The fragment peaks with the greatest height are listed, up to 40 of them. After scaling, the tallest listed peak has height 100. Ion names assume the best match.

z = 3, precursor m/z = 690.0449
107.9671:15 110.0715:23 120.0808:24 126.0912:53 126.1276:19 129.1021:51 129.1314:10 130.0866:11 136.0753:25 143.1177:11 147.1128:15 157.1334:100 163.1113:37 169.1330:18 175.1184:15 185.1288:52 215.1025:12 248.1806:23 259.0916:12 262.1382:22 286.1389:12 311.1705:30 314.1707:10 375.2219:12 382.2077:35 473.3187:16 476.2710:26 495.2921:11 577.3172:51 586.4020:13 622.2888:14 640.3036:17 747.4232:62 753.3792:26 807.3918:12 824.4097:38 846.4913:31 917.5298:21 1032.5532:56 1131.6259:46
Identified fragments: 157.13 is a2; 747.42 is y6; 1032.55 is y9; 126.09 is imm K(ac)-NH3; 185.13 is b2; 129.10 is y1-H2O; 577.32 is y5; 1131.63 is y10; 824.41 is b8; 382.21 is internal PVNA; 846.49 is y7; 311.17 is internal PVN; 753.38 is b7; 476.27 is y4; 262.14 is y2; 917.53 is y8; 147.11 is y1; 259.09 is internal EE; 807.39 is b8-NH3; 215.10 is internal VD; 375.22 is y3; 286.14 is internal VDA; 495.29 is internal PVNAI; 143.12 is imm K(ac); 130.09 is y1-NH3; 314.17 is b3
Best candidate: AIEEPVNAIVDAVK[+42.0106]TTLDK, probability 99%
Modified residues: acetylation on K14; Formula: C91H154N22O32; Calculated monoisotopic mass: 2067.1100 Da; Mass error: +1.4 ppm; Backbone bonds with an ion: 14 of 18; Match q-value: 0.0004; Source protein: Cell shape-determining protein MreB (mreB, Q9L1G6)

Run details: Organism of origin: Streptomyces coelicolor. Sample conditions: strain: M145; material: mycelium cells; medium: TSB with 50 mM glucose; time: log phase, 2 days. Proteins were cut into peptides with trypsin. Note that the data were acquired on Q Exactive HF-X with HCD fragmentation.